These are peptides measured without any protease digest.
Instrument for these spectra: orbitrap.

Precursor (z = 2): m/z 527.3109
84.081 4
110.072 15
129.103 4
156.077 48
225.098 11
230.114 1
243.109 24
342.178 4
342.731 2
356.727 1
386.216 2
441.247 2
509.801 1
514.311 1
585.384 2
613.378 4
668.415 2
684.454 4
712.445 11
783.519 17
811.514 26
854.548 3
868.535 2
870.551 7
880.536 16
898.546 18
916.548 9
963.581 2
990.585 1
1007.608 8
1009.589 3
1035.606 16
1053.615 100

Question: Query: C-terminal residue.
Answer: H = histidine.

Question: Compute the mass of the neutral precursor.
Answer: It is 1052.607 Da, since (m/z − 1.00728) × 2 gives that value.

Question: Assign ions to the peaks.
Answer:
156.077 y1 +H
243.109 y2 +S
342.178 y3 +V
441.247 y4 +V
668.415 y6 +KV
230.114 b2 +TQ
386.216 b3 +R
514.311 b4 +K
613.378 b5 +V
712.445 b6 +V
356.727 b6++
811.514 b7 +V
898.546 b8 +S
225.098 y2-H2O
880.536 b8-H2O
585.384 a5
684.454 a6
783.519 a7
870.551 a8
1053.615 precursor
84.081 imm K-NH3
110.072 imm H

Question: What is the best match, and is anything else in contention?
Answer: TQRKVVVSH - 0.99